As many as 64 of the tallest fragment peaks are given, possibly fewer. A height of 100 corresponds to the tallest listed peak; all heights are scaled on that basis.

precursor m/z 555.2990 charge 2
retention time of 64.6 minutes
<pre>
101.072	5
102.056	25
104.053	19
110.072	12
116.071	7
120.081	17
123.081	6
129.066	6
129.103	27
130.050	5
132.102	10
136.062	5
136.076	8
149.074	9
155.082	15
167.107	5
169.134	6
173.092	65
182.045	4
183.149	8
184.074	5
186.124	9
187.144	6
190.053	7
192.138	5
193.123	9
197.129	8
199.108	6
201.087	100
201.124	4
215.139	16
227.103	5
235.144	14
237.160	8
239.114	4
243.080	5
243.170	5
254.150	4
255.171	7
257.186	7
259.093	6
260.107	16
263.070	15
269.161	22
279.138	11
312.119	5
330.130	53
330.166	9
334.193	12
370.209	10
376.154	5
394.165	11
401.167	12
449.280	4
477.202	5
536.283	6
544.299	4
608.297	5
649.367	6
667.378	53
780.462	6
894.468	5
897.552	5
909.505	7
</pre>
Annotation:
m/z 132.102: y1
m/z 269.161: y2
m/z 370.209: y3
m/z 667.378: y6
m/z 334.193: y6(2+)
m/z 780.462: y7
m/z 909.505: y8
m/z 201.087: b2
m/z 330.130: b3
m/z 649.367: y6-H2O
m/z 312.119: b3-H2O
m/z 173.092: a2
m/z 187.144: LT-CO internal
m/z 197.129: LT-H2O internal
m/z 201.124: SL internal
m/z 215.139: LT internal
m/z 239.114: TH internal
m/z 259.093: EE internal
m/z 536.283: PSLTH internal
m/z 102.056: immonium E
m/z 110.072: immonium H
Best match: AEELPSLTHL
ID confidence: firm
Modified residues: none | Molecular formula: C49H80N12O17 | Calculated monoisotopic mass: 1108.5764 Da | Backbone bonds with an ion: 6 of 9 | Protein match: Acidic leucine-rich nuclear phosphoprotein 32 family member B (Anp32b, Q9EST5) | Residues: 84-93 | Order taken from the database: A1-E2, P5-L7

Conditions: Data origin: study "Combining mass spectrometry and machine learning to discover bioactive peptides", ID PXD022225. Organism(s): Mus musculus. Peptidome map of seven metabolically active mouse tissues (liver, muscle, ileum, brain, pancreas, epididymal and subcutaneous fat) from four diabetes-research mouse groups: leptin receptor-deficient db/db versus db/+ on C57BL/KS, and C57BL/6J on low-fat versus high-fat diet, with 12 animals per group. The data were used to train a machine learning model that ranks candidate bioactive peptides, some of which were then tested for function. Sample details: material: brain; strain: C57BL/KS; genotype: Lepr db/+; health: lean control; time: age 15 weeks. Peptides analyzed as is, no protease digest. Ions fragmented via HCD.